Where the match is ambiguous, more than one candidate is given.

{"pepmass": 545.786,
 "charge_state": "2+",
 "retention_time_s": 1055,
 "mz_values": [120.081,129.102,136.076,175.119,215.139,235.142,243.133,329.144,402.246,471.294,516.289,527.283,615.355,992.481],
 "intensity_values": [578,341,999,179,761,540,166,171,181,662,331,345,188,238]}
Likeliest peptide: VNDFVNVQR
P(correct): 0.99
Intensity explained: 29%
Bond coverage: 5 of 8
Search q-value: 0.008
Neutral mass: 1089.557 Da
Order not fixed by the main ion series: V1-D3, V7-Q8
Peak identities:
m/z 120.081: F immonium
m/z 516.289: y4
m/z 615.355: y5
m/z 402.246: y3
m/z 175.119: y1
m/z 329.144: b3

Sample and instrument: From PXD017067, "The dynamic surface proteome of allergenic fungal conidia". The sample was digested using trypsin. Run on Q Exactive.